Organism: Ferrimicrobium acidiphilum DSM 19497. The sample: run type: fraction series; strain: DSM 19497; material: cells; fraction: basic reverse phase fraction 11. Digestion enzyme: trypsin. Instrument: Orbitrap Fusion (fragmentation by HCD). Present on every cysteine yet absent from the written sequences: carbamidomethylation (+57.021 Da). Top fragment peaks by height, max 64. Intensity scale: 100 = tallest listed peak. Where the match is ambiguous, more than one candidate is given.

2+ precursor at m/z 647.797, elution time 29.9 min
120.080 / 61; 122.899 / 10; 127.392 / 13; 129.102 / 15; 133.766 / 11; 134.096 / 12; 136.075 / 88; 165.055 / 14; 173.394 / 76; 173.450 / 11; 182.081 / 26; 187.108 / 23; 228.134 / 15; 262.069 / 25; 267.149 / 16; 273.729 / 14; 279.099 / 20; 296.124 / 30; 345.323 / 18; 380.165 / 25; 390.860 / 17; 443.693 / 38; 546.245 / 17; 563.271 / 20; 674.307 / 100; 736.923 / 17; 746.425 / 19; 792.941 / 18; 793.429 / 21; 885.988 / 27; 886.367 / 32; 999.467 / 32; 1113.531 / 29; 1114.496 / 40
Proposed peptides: {"FFNHQPDLNY": "99%"}
Modifications: none | Calculated monoisotopic mass: 1293.5778 Da | Cleavages seen: 5 of 9 | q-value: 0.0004 | Protein match: maltose alpha-D-glucosyltransferase (treS, A0A0D8FYM6) | Protein positions: 176-185 | Protein's organism: Ferrimicrobium acidiphilum | Precursor neutral mass: 1293.579 Da
Peak identities:
120.08: imm(F)
136.08: imm(Y)
182.08: y1
228.13: LN internal
267.15: a2
279.10: y2-NH3
296.12: y2
380.17: NHQ internal
443.69: b7²⁺
546.25: b4
674.31: b5
999.47: b8
1113.53: b9